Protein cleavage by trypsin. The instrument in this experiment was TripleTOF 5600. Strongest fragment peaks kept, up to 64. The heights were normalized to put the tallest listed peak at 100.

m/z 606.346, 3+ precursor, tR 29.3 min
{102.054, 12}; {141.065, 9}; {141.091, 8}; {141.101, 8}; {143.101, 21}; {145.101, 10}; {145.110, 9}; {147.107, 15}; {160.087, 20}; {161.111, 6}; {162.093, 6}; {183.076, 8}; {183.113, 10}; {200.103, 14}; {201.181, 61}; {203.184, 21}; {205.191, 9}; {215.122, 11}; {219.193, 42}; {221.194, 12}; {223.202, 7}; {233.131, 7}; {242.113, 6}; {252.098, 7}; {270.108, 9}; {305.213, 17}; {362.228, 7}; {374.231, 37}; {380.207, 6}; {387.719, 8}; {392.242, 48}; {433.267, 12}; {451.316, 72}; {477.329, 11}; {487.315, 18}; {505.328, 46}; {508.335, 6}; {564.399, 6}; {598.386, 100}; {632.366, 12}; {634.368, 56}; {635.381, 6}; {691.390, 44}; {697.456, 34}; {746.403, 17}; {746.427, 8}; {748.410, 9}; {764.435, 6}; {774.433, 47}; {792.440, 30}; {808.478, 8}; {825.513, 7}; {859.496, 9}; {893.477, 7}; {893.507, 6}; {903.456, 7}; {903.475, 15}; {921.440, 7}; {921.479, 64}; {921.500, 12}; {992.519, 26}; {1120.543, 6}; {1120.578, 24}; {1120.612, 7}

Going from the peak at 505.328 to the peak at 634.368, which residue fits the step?
The peaks are 129.040 apart, matching glutamate (E) with residue mass 129.043.

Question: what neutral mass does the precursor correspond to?
1816.016 Da, which is the difference m/z − 1.00728 multiplied by 3.

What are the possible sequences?
- [iTRAQ8plex]-SLEGTEAQVFK[iTRAQ8plex] (confidence 0.99)

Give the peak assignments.
mz,ion
102.054,E immonium
200.103,internal-AQ
305.213,cleaved tag
392.242,b1
451.316,y1
477.329,a2
487.315,b2-H2O
505.328,b2
598.386,y2
634.368,b3
691.390,b4
697.456,y3
774.433,b5-H2O
792.440,b5
808.478,y4-NH3
825.513,y4
903.475,b6-H2O
921.479,b6
992.519,b7
1120.578,b8

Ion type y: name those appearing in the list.
y1, y2, y3 and y4.

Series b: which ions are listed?
b1, b2, b3, b4, b5, b6, b7 and b8.